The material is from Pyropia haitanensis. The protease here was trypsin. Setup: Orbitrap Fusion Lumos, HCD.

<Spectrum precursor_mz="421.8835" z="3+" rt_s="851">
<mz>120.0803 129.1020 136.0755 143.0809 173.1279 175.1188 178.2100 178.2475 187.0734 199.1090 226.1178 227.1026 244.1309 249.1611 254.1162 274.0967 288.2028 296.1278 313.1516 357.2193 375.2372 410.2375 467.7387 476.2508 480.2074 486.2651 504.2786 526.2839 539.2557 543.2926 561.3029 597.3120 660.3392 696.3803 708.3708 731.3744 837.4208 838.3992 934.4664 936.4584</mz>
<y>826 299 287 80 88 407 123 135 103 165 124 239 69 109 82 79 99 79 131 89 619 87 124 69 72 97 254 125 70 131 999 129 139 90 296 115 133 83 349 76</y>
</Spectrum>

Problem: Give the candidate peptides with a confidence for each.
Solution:
#1 NSKPEFGESIR - firm, 99%

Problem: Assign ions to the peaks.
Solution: 175.1188: y1; 288.2028: y2; 375.2372: y3; 504.2786: y4; 561.3029: y5; 708.3708: y6; 837.4208: y7; 934.4664: y8; 467.7387: y8^2; 357.2193: y3-18; 486.2651: y4-18; 244.1309: y4-17^2; 543.2926: y5-18; 313.1516: b3-17; 539.2557: b5-17; 480.2074: b9-17^2; 187.0734: internal GE; 199.1090: internal PE-28; 227.1026: internal PE; 120.0803: F immonium

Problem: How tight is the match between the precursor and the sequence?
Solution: Computed m/z 421.8824, giving +2.5 ppm error.